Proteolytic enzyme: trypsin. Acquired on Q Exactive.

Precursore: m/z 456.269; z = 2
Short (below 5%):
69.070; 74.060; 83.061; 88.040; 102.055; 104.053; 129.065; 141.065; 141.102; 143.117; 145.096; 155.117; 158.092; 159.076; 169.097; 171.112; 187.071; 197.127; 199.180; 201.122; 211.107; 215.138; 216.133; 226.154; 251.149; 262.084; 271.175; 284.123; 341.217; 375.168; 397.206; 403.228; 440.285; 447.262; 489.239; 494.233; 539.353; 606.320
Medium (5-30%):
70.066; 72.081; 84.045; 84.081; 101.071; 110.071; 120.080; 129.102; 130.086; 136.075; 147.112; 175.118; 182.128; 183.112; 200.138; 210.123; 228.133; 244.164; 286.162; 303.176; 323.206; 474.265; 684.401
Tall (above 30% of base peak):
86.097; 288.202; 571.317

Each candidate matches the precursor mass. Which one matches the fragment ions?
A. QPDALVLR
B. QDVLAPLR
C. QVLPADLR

C; QVLPADLR.

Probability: 0.99
Fragment ions:
70.066 → P immonium
72.081 → V immonium
84.045 → Q-NH3 immonium
86.097 → L/I immonium
88.040 → D immonium
101.071 → a1
141.102 → int PA-CO
158.092 → y1-NH3
159.076 → int AD-CO
169.097 → int PA
175.118 → y1
187.071 → int AD
200.138 → a2
210.123 → b2-H2O
211.107 → b2-NH3
228.133 → b2
271.175 → y2-NH3
284.123 → int PAD
286.162 → y5++
288.202 → y2
323.206 → b3-H2O
341.217 → b3
397.206 → int LPAD
403.228 → y3
447.262 → precursor-H2O++
474.265 → y4
571.317 → y5
606.320 → b6-H2O
684.401 → y6